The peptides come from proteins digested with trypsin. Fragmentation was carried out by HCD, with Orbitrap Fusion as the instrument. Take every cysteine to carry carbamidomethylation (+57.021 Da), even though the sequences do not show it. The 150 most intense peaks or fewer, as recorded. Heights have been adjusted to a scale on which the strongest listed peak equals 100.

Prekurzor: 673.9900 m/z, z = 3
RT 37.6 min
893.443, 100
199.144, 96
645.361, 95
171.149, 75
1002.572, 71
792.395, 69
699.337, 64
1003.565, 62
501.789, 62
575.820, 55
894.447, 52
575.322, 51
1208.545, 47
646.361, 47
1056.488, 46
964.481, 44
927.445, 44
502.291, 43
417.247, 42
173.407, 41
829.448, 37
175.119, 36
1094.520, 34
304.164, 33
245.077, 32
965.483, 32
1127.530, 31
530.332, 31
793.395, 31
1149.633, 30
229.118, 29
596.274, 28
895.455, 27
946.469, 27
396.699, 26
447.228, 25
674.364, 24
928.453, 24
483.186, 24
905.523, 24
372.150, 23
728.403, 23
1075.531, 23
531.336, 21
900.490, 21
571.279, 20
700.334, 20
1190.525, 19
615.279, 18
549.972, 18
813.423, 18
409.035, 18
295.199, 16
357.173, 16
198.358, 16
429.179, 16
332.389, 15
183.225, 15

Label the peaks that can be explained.
175.12 = y1 | 304.16 = y2 | 417.25 = y3 | 530.33 = y4 | 645.36 = y5 | 792.40 = y6 | 396.70 = y6++ | 893.44 = y7 | 447.23 = y7++ | 964.48 = y8 | 1208.55 = y10 | 199.14 = b2 | 571.28 = b5 | 699.34 = b6 | 927.45 = b8 | 1056.49 = b9 | 1127.53 = b10 | 829.45 = y7-CH4SO | 946.47 = y8-H2O | 1190.53 = y10-H2O | 596.27 = y10-NH3++ | 171.15 = a2 | 229.12 = int VE | 245.08 = int DE | 372.15 = int QDQ | 531.34 = y4 M+1 | 646.36 = y5 M+1 | 793.40 = y6 M+1 | 894.45 = y7 M+1 | 895.46 = y7 M+2 | 928.45 = b8 M+1 | 965.48 = y8 M+1

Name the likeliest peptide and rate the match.
VVEQDQLDEATM[Oxidation]DLLER (near certain, 99%)

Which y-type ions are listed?
y1, y2, y3, y4, y5, y6, y7, y8 and y10.